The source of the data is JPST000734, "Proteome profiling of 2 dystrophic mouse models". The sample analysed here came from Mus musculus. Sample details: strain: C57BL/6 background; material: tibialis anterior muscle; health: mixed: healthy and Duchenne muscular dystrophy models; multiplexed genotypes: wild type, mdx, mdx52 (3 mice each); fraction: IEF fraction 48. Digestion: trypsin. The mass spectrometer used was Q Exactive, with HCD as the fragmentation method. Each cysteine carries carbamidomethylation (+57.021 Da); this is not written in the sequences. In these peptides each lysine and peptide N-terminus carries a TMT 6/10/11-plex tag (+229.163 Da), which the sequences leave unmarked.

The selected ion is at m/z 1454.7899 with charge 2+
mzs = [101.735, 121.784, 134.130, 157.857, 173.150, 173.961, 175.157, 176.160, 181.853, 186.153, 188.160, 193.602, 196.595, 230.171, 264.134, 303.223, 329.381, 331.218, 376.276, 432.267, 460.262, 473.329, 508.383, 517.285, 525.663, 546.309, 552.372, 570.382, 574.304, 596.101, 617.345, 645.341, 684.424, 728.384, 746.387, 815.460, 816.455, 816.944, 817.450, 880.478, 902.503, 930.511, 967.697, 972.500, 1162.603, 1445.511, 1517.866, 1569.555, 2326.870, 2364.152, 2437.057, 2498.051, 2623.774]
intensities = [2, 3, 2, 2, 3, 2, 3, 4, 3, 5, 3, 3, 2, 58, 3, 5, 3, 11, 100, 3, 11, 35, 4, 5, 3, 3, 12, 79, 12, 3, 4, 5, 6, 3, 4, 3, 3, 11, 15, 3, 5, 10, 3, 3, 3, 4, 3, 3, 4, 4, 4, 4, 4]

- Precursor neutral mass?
  2907.565 Da, from (m/z − 1.00728) × 2.

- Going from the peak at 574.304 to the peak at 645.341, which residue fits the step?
  The gap comes to 71.037. The residue that fits is alanine (A), residue mass 71.037.

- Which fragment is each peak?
  376.276,y1 +K
473.329,y2 +P
570.382,y3 +P
684.424,y4 +N
815.460,y5 +M
902.503,y6 +S
331.218,b1 +T
460.262,b2 +E
517.285,b3 +G
574.304,b4 +G
645.341,b5 +A
746.387,b6 +T
1517.866,b11
816.944,b12 2+ +D
930.511,b14 2+ +QV
552.372,y3-H2O
728.384,b6-H2O
303.223,a1
432.267,a2
546.309,a4
617.345,a5
230.171,whole tag
817.450,b12 2+ 13C

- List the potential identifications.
  TEGGATVTVKDDQVFSMNPPK (confidence 99%)

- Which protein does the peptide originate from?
  Myosin-4 (Myh4, Q5SX39), residues 64 to 84.